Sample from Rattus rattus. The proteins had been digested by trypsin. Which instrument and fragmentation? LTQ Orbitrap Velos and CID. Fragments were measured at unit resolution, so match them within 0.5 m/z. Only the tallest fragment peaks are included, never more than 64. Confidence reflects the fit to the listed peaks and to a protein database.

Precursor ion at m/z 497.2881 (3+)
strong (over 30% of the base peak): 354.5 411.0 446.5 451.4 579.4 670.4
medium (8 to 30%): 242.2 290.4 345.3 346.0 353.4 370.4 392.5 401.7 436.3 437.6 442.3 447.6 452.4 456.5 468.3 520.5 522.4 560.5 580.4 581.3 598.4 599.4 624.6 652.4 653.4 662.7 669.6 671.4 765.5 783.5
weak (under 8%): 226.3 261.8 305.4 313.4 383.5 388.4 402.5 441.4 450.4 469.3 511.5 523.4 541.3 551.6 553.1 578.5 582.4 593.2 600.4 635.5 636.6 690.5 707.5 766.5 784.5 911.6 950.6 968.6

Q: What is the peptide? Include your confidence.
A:
#1 ELQDLALQGAK(+304.21) | firm, 99%

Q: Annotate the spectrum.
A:
- y2++, 261.8
- y3++, 290.4
- y4++, 354.5
- b7++, 392.5
- y5++, 411.0
- y6++, 446.5
- y1+, 451.4
- y1+ isotope, 452.4
- b8++, 456.5
- b4-H2O+, 468.3
- b10-H2O++, 511.5
- b10++, 520.5
- y2+, 522.4
- y2+ isotope, 523.4
- y8++, 560.5
- y3+, 579.4
- y3+ isotope, 580.4
- b5-H2O+, 581.3
- b5+, 599.4
- b5+ isotope, 600.4
- y9++, 624.6
- b6-H2O+, 652.4
- b6-H2O+ isotope, 653.4
- b6+, 670.4
- b6+ isotope, 671.4
- y4-NH3+, 690.5
- y4+, 707.5
- b7-H2O+, 765.5
- b7+, 783.5
- b7+ isotope, 784.5
- b8+, 911.6
- b9-H2O+, 950.6
- b9+, 968.6